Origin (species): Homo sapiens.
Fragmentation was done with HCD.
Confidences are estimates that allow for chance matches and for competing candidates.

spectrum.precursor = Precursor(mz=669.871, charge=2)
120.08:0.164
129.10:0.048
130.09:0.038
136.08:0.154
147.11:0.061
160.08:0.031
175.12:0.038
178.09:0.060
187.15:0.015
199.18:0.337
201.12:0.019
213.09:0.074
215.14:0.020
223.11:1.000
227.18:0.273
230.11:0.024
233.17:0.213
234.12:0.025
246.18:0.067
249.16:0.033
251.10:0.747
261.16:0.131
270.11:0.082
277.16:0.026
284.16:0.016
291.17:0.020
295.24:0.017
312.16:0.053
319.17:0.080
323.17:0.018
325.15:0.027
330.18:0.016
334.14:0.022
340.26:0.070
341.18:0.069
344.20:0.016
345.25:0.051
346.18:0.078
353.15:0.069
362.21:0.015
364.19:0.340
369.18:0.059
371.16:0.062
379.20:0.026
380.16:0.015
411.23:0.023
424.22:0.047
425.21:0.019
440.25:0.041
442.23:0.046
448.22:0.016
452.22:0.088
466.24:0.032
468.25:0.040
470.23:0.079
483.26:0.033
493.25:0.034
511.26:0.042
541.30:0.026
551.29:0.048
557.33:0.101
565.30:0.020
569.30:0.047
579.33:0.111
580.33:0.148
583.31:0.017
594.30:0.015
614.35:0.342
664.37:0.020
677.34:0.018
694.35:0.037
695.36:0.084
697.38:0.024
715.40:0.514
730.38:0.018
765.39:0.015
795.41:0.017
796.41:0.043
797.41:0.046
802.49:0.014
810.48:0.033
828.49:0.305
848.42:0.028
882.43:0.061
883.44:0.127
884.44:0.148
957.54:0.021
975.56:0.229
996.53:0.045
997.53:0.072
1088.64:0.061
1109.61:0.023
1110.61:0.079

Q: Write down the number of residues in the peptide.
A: Length: 12 residues.

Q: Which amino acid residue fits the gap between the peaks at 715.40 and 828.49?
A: The gap comes to 113.09. The residue that fits is leucine or isoleucine (L/I), residue mass 113.08.

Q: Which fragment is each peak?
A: {"120.08": "immonium F", "129.10": "y(1)-H2O", "130.09": "y(1)-NH3", "136.08": "immonium Y", "147.11": "y(1)", "187.15": "internal IT-CO", "213.09": "internal PD", "215.14": "internal IT", "223.11": "a(2)", "233.17": "internal LF-CO", "246.18": "y(2)", "249.16": "internal YL-CO", "251.10": "b(2)", "261.16": "internal LF", "270.11": "internal GPD", "277.16": "internal YL", "312.16": "internal PDV", "344.20": "internal FIT-H2O", "345.25": "y(3)", "346.18": "b(3)-H2O", "362.21": "internal FIT", "364.19": "b(3)", "369.18": "internal GPDV", "371.16": "internal TGPD", "411.23": "internal PDVV", "483.26": "a(4)", "493.25": "b(4)-H2O", "511.26": "b(4)", "557.33": "y(5)", "614.35": "y(6)", "715.40": "y(7)", "810.48": "y(8)-H2O", "828.49": "y(8)", "957.54": "y(9)-H2O", "975.56": "y(9)", "1088.64": "y(10)"}

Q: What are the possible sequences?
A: SYLFITGPDVVK - confident, 99%

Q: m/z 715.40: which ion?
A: m/z 715.40 is labelled y(7), which refers to the last 7 residues (TGPDVVK), charge 1+.

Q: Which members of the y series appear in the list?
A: y1, y2, y3, y5, y6, y7, y8, y9 and y10.